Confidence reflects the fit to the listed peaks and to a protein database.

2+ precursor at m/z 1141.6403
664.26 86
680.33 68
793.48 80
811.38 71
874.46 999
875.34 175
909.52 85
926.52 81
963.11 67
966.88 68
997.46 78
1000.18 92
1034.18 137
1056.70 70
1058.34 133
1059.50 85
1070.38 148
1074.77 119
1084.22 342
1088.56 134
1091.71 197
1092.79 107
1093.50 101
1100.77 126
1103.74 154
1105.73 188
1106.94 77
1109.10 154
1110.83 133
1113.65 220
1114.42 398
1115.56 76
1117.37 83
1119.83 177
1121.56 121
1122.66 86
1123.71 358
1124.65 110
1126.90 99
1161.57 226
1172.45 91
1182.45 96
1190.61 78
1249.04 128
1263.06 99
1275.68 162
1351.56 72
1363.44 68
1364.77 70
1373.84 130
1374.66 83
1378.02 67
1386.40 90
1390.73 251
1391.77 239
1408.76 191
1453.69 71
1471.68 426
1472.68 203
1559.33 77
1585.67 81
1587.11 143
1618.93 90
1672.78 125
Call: AVVNIISNPVNSTVPIAAEVFK
Estimated probability: 0.99
Mods: none
Theoretical neutral mass: 2281.2682 Da
Matched intensity: 39%
Bonds covered: 6 of 21
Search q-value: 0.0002
Order not shown by the fragments: A1-I6, S7-N8, P9-V10, S12-V14, P15-I16, A17-K22
Marked peaks:
874.46: y8+
1471.68: y14+
1390.73: b14-H2O+
1391.77: b14-H2O+ M+1
1161.57: y11+
1472.68: y14+ M+1
1408.76: b14+
875.34: y8+ M+1
1275.68: y12+
1672.78: y16+
1121.56: b11+
1618.93: b16+
664.26: y6+
1122.66: b11+ M+1
1190.61: b12-H2O+
811.38: b8+
1453.69: y14-H2O+
680.33: b7-NH3+

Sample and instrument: The peptides come from proteins digested with trypsin. MS/MS fragmentation: CID. Fragment m/z values are accurate only to about 0.5.